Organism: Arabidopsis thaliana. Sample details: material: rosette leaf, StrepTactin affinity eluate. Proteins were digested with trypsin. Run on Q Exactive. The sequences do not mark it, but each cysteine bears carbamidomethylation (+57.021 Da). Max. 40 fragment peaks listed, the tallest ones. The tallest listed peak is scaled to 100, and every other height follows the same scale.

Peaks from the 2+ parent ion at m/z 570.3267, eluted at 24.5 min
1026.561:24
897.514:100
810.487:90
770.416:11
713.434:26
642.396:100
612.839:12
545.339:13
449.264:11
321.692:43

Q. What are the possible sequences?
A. IESPAPGIISR - 99%

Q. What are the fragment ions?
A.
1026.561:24 y(10)
897.514:100 y(9)
810.487:90 y(8)
770.416:11 ?
713.434:26 y(7)
642.396:100 y(6)
612.839:12 ?
545.339:13 y(5)
449.264:11 y(9)^2+
321.692:43 ?

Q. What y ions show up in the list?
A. y5, y6, y7, y8, y9 and y10.

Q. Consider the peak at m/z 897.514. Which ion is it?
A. For m/z 897.514, the assignment is y(9): the last 9 residues (SPAPGIISR), charge 1+.

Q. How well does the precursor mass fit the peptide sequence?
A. m/z (calc) = 570.3246; error = +3.7 ppm.

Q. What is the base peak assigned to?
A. Ion: y(6). m/z: 642.396. Corresponds to the last 6 residues (PGIISR), charge 1+.